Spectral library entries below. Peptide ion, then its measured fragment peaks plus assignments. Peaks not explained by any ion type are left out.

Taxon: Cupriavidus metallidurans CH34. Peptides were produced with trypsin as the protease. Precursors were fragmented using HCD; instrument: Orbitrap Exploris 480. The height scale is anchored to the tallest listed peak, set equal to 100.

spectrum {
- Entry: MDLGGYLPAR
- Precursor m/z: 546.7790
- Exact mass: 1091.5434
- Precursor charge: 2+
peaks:
(136.075,17) <immonium Y>
(141.102,5) <internal PA-CO>
(143.117,6) <internal LG-CO>
(158.092,4) <y1-NH3>
(169.097,6) <internal PA>
(171.112,7) <internal LG>
(175.119,29) <y1>
(211.145,4) <internal LP>
(219.079,20) <a2>
(228.135,4) <internal LGG>
(246.155,3) <y2>
(247.074,51) <b2>
(278.113,6) <internal GGY>
(282.182,3) <internal LPA>
(326.183,24) <y3-NH3>
(343.209,24) <y3>
(360.156,4) <b3>
(391.197,3) <internal LGGY>
(456.293,18) <y4>
(619.357,12) <y5>
(676.377,32) <y6>
(733.398,100) <y7>
(846.480,35) <y8>
(961.507,30) <y9>
}
Reliability: 0.99